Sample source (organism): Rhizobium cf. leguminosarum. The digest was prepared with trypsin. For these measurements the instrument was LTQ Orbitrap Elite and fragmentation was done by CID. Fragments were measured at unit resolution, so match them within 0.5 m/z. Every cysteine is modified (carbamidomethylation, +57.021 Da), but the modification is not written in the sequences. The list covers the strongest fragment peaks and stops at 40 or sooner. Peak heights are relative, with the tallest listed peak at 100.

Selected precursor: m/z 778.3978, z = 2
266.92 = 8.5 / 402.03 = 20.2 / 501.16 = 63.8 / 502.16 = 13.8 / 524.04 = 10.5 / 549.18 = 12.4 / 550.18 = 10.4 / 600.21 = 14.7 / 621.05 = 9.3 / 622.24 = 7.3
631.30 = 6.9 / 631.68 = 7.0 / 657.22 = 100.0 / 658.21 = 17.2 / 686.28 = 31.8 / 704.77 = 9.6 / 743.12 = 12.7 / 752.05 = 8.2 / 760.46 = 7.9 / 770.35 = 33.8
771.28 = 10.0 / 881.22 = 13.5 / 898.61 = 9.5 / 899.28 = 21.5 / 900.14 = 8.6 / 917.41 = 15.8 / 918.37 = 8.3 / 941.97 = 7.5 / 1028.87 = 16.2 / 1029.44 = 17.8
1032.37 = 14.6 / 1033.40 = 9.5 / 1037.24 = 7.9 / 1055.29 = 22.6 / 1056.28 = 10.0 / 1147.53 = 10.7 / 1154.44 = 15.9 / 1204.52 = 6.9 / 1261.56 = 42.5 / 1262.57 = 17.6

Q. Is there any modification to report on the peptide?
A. None to report.

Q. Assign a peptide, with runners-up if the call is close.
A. FFGGDDFLGVVNIR - very strong, 99%

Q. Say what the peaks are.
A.
402.03 → y3
501.16 → y4
600.21 → y5
657.22 → y6
770.35 → y7
917.41 → y8
1032.37 → y9
1147.53 → y10
1204.52 → y11
1261.56 → y12
631.68 → y12++
704.77 → y13++
524.04 → b5
899.28 → b8
1055.29 → b10
1154.44 → b11
621.05 → b6-H2O
881.22 → b8-H2O
1037.24 → b10-H2O
266.92 → a2
502.16 → y4 isotope
658.21 → y6 isotope
771.28 → y7 isotope
900.14 → b8 isotope
918.37 → y8 isotope
1033.40 → y9 isotope
1056.28 → b10 isotope
1262.57 → y12 isotope

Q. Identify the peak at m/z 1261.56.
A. Peak at m/z 1261.56, assigned y12: the last 12 residues (GGDDFLGVVNIR), charge 1+.

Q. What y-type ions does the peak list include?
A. y3, y4, y5, y6, y7, y8, y9, y10, y11, y12 and y13.